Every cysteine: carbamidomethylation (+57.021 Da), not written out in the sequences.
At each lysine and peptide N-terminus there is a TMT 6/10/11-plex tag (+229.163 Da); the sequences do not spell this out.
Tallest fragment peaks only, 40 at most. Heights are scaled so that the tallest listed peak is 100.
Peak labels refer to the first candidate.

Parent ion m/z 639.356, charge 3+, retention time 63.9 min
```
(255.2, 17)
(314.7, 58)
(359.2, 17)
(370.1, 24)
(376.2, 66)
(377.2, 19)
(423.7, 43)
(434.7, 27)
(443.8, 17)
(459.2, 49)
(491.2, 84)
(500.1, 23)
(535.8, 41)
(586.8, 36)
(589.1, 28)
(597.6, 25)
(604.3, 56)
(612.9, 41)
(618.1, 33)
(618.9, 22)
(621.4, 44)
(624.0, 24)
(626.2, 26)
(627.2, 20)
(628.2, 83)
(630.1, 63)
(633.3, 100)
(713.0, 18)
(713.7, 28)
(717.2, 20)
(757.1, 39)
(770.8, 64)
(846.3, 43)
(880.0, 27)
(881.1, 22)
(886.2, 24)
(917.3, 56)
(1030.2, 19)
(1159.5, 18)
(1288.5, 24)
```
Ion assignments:
376.2	y1 +K
491.2	y2 +D
628.2	y3 +H
314.7	y3++
757.1	y4 +E
886.2	y5 +E
443.8	y5++
500.1	y6++ +L
535.8	y7++ +A
589.1	b3 +FVI
717.2	b4 +Q
846.3	b5 +E
917.3	b6 +A
459.2	b6++
1030.2	b7 +L
1159.5	b8 +E
1288.5	b9 +E
713.7	b10++ +H
359.2	y1-NH3 or b4++
770.8	b11++ or y11++
633.3	precursor-H2O+++
377.2	y1 isotope
Top hit: FVIQEALEEHDK
Posterior probability: 99%
Molecular formula: C81[13C]8H140N18[15N]2O26
Monoisotopic mass: 1915.0457 Da
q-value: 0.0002
Taxon: Mus musculus
Residues the ladder does not order: F1-I3

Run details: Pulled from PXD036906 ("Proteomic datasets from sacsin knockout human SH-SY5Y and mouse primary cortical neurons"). Source organism: Mus musculus. Digested with trypsin. The fragments were produced by CID. Expect fragment mass errors of up to 0.5 m/z.